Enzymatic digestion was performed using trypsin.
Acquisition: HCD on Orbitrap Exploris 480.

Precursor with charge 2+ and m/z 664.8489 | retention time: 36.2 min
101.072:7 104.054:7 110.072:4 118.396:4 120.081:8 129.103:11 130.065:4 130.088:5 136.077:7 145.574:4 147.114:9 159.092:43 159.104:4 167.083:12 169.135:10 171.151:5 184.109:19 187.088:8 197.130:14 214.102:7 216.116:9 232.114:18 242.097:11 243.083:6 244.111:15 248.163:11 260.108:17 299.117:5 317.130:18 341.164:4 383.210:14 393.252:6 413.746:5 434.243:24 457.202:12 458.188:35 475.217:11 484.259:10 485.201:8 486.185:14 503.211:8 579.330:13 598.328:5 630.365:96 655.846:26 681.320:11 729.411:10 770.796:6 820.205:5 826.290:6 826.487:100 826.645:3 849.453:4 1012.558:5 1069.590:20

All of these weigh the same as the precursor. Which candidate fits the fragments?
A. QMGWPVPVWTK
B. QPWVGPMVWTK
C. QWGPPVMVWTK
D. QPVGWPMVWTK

QMGWPVPVWTK, option A.

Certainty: 99%
Assignments:
101.072 a1
104.054 M immonium
129.103 y1-H2O
130.088 y1-NH3
147.114 y1
159.092 W immonium
169.135 PV-CO internal
197.130 PV internal
216.116 GW-CO internal
232.114 a2
242.097 b2-H2O
243.083 b2-NH3
244.111 GW internal
248.163 y2
260.108 b2
299.117 b3-H2O
317.130 b3
341.164 GWP internal
383.210 WPV internal
393.252 PVPV internal
413.746 y7++
434.243 y3
475.217 a4
484.259 PVWT internal
485.201 b4-H2O
486.185 b4-NH3
503.211 b4
579.330 PVPVW internal
630.365 y5
655.846 precursor-H2O++
681.320 b6-H2O
826.487 y7
1069.590 y9